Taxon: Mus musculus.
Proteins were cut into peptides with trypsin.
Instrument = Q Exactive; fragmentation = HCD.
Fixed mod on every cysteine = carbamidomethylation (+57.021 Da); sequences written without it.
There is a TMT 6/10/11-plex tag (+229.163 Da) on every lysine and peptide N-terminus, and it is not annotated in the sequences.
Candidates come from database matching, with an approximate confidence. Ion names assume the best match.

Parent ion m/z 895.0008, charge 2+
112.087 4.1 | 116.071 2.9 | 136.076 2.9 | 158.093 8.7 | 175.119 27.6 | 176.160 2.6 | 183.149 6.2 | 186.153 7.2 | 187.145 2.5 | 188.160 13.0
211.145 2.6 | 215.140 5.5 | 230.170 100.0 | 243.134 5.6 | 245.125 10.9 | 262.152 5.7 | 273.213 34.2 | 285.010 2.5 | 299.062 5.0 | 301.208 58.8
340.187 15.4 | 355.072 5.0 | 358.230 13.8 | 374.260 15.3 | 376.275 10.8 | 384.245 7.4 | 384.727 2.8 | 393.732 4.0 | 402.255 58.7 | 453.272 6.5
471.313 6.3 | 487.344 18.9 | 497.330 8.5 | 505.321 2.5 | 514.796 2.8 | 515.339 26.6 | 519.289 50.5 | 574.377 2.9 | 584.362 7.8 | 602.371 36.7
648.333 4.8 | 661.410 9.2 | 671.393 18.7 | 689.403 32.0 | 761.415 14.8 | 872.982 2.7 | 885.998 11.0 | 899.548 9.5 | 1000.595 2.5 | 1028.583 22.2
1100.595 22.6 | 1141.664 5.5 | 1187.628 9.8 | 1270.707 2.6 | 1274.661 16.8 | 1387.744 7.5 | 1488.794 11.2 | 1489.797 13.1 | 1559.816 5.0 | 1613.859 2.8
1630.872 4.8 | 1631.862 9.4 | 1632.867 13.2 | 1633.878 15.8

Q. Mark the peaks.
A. 175.119 y1+ +R, 262.152 y2+ +S, 519.289 y5+ +GTV, 648.333 y6+ +E, 761.415 y7+ +L, 1100.595 y10+ +PLE, 1187.628 y11+ +S, 1274.661 y12+ +S, 1387.744 y13+ +I, 1488.794 y14+ +T, 301.208 b1+ +A, 402.255 b2+ +T, 515.339 b3+ +I, 602.371 b4+ +S, 689.403 b5+ +S, 899.548 b7+ +PL, 1028.583 b8+ +E, 1141.664 b9+ +L, 1270.707 b10+ +E, 158.093 y1-NH3+, 245.125 y2-NH3+, 384.245 b2-H2O+, 497.330 b3-H2O+, 584.362 b4-H2O+, 671.393 b5-H2O+, 273.213 a1+, 374.260 a2+, 487.344 a3+, 574.377 a4+, 661.410 a5+, 1000.595 a8+, 885.998 precursor-H2O++, 183.149 int(PL-CO), 187.145 int(TI-CO), 211.145 int(PL), 215.140 int(TI), 243.134 int(LE), 340.187 int(PLE), 453.272 int(PLEL), 112.087 R-NH3 immonium, 230.170 intact tag, 1489.797 y14+ isotope

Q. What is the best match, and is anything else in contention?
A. ATISSPLELEGTVSR
Posterior probability: 0.99
Close rivals: none in contention

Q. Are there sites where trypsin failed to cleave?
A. Missed sites: 0.

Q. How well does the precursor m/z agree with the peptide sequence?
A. The error is +2.2 ppm relative to the theoretical m/z of 894.9989.

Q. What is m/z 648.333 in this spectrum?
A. mz=648.333; ion=y6+; description=the last 6 residues (EGTVSR), charge 1+